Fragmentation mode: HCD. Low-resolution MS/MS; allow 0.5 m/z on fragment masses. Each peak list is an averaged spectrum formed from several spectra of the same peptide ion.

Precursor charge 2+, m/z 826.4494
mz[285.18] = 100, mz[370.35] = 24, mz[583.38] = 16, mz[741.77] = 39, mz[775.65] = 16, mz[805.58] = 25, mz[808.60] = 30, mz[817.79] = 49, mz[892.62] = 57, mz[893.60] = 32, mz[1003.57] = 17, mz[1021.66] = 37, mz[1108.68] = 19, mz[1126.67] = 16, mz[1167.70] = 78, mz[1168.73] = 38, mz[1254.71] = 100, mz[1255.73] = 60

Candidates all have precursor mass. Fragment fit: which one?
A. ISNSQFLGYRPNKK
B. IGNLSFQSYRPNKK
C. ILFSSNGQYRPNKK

Answer: B

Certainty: very strong, 99%
Fragment annotation:
m/z 805.58: y6
m/z 892.62: y7
m/z 1167.70: y9
m/z 1254.71: y10
m/z 741.77: y12++
m/z 285.18: b3
m/z 1003.57: y8-NH3
m/z 370.35: a4
m/z 817.79: precursor-H2O++
m/z 893.60: y7 iso1
m/z 1168.73: y9 iso1
m/z 1255.73: y10 iso1